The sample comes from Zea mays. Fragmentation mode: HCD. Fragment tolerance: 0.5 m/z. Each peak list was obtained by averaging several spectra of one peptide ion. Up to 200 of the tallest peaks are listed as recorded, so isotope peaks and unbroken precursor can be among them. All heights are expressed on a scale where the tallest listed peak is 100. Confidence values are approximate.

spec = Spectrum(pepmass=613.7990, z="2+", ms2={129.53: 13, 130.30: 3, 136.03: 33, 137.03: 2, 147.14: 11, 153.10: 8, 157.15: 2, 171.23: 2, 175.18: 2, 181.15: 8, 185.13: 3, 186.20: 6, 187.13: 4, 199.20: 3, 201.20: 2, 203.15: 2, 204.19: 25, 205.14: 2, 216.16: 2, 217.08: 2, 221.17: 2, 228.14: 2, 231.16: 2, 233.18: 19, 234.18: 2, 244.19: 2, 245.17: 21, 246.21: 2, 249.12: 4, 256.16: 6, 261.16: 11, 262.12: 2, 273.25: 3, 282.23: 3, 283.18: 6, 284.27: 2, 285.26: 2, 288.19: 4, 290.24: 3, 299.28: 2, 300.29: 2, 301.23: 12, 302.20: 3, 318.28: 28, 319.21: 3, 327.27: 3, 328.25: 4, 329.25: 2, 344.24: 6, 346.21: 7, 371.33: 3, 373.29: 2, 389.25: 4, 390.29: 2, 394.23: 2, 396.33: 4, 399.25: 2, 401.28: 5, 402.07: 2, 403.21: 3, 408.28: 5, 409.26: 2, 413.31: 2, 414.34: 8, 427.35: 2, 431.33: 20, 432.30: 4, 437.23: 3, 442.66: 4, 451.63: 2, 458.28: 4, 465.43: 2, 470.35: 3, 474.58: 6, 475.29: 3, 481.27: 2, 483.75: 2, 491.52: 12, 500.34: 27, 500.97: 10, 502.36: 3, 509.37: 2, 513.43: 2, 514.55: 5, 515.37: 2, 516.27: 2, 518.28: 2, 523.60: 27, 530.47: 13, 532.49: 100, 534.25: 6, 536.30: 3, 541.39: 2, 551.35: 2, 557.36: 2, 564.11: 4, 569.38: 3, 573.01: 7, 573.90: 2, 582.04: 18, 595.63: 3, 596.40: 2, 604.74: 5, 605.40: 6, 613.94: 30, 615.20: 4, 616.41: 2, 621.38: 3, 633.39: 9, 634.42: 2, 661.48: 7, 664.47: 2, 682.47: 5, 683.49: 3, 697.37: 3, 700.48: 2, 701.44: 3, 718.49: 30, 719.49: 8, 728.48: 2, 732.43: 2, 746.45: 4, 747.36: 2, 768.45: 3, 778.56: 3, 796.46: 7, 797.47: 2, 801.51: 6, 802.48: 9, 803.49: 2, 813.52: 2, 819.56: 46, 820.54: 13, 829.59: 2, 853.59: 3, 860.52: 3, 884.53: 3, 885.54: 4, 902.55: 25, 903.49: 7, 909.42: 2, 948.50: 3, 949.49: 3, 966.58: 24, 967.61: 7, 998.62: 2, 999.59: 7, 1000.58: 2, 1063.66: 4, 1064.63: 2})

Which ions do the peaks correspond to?
y1 (147.14), y2-H2O (186.20), y2 (204.19), a2 (233.18), b2 (261.16), y3-H2O (300.29), y3-NH3 (301.23), y3 (318.28), b3 (408.28), y4-H2O (413.31), y4-NH3 (414.34), y4 (431.33), y4 13C (432.30), a4 (481.27), b4 (509.37), y5-NH3 (513.43), y10-H2O++ (523.60), y5 (530.47), y10++ (532.49), y6 (661.48), b6 (697.37), y7-NH3 (701.44), y7 (718.49), y7 13C (719.49), b7 (796.46), b7 13C (797.47), y8-H2O (801.51), y8-NH3 (802.48), y8-NH3 13C (803.49), y8 (819.56), y8 13C (820.54), b8 (909.42), y9 (966.58), y9 13C (967.61), y10 (1063.66), y10 13C (1064.63)

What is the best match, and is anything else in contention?
YPM[+15.9949]TGMVLNGK, confident, 99%

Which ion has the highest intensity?
You are looking at y10++ at m/z 532.49, which corresponds to the last 10 residues (PMTGMVLNGK), charge 2+.

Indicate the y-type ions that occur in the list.
y1, y2, y3, y4, y5, y6, y7, y8, y9 and y10.

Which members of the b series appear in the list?
b2, b3, b4, b6, b7 and b8.